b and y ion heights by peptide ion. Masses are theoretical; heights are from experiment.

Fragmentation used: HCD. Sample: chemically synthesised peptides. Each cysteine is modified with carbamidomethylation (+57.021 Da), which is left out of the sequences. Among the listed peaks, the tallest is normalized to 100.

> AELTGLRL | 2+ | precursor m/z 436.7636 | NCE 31
(201.087 52) = b2
(280.182 2) = y5++
(288.203 5) = y2
(314.171 3) = b3
(401.287 4) = y3
(458.309 43) = y4
(559.356 100) = y5
(672.440 87) = y6
(801.483 5) = y7

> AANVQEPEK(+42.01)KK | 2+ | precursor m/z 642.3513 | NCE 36
(143.081 27) = b2
(147.113 7) = y1
(257.124 80) = b3
(275.208 11) = y2
(336.208 3) = y5++
(356.193 19) = b4
(445.313 25) = y3
(464.759 3) = y7++
(514.293 7) = y8++
(571.314 6) = y9++
(574.356 6) = y4
(606.833 2) = y10++
(613.294 2) = b6
(671.409 100) = y5
(800.451 27) = y6
(928.510 29) = y7
(1027.578 15) = y8
(1141.621 5) = y9

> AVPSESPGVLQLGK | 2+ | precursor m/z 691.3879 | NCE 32
(147.113 8) = y1
(171.113 7) = b2
(204.134 11) = y2
(268.166 1) = b3
(317.218 9) = y3
(406.255 6) = y8++
(445.277 7) = y4
(449.771 2) = y9++
(558.361 11) = y5
(571.272 1) = b6
(606.335 100) = y12++
(655.869 1) = y13++
(657.429 2) = y6
(714.451 5) = y7
(811.504 55) = y8
(898.536 25) = y9
(1027.578 16) = y10
(1065.557 1) = b11
(1114.610 26) = y11
(1211.663 17) = y12

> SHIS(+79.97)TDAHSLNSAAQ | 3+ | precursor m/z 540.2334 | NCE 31
(147.076 100) = y1
(218.114 39) = y2
(225.098 55) = b2
(338.182 24) = b3
(465.179 10) = b8++
(507.236 3) = y10++
(508.695 17) = b9++
(565.237 8) = b10++
(622.259 44) = b11++
(665.775 42) = b12++
(701.293 9) = b13++
(721.255 7) = b6
(736.812 5) = b14++
(929.351 5) = b8

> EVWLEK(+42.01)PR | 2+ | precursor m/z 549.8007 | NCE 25
(175.119 1) = y1
(229.118 19) = b2
(272.172 33) = y2
(342.706 9) = y5++
(415.198 19) = b3
(435.745 71) = y6++
(442.277 35) = y3
(485.279 3) = y7++
(528.282 5) = b4
(571.320 100) = y4
(657.324 2) = b5
(684.404 66) = y5
(827.430 2) = b6
(870.483 64) = y6

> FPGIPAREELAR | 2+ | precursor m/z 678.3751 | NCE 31
(175.119 100) = y1
(245.128 17) = b2
(246.156 9) = y2
(302.150 85) = b3
(359.240 52) = y3
(415.234 39) = b4
(471.262 28) = y8++
(488.283 24) = y4
(527.804 7) = y9++
(556.315 37) = y10++
(591.319 4) = b11++
(604.841 63) = y11++
(617.325 11) = y5
(739.425 4) = b7
(844.464 2) = y7
(868.468 17) = b8
(941.516 39) = y8
(997.510 37) = b9
(1110.594 9) = b10
(1111.622 11) = y10
(1181.631 52) = b11

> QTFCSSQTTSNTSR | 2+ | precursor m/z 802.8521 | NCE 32
(175.119 10) = y1
(230.114 27) = b2
(262.151 12) = y2
(363.199 13) = y3
(377.182 29) = b3
(477.242 15) = y4
(537.213 3) = b4
(564.274 37) = y5
(614.765 2) = y11++
(624.245 2) = b5
(665.321 45) = y6
(688.299 3) = y12++
(711.277 2) = b6
(766.369 77) = y7
(894.428 45) = y8
(981.460 72) = y9
(1068.492 100) = y10
(1228.522 69) = y11
(1375.591 58) = y12
(1476.638 7) = y13

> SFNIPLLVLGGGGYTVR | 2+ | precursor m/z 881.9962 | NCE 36
(175.119 12) = y1
(235.108 49) = b2
(274.187 3) = y2
(349.151 50) = b3
(375.235 2) = y3
(462.235 7) = b4
(538.298 1) = y4
(559.287 2) = b5
(595.320 2) = y5
(652.341 4) = y6
(672.372 2) = b6
(709.363 10) = y7
(766.384 38) = y8
(785.456 1) = b7
(879.468 38) = y9
(978.537 28) = y10
(1091.621 14) = y11
(1204.705 6) = y12
(1301.758 100) = y13
(1414.842 2) = y14

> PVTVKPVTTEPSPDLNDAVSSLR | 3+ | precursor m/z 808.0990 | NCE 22
(175.119 2) = y1
(197.128 11) = b2
(298.176 4) = b3
(375.235 2) = y3
(397.245 3) = b4
(462.267 12) = y4
(525.340 5) = b5
(526.803 22) = b10++
(561.336 6) = y5
(575.329 10) = b11++
(593.807 84) = y11++
(618.845 20) = b12++
(632.373 7) = y6
(637.323 3) = y12++
(685.849 100) = y13++
(721.461 3) = b7
(724.885 5) = b14++
(747.400 7) = y7
(750.370 4) = y14++
(781.427 3) = b15++
(822.508 3) = b8
(838.449 3) = b16++
(861.442 14) = y8
(895.962 3) = b17++
(923.556 5) = b9
(931.481 2) = b18++
(949.479 4) = y18++
(974.527 6) = y9
(981.015 1) = b19++
(1013.526 2) = y19++
(1052.599 53) = b10
(1063.060 2) = y20++
(1089.553 4) = y10
(1113.584 14) = y21++
(1186.606 33) = y11
(1236.683 20) = b12
(1273.638 7) = y12
(1370.691 23) = y13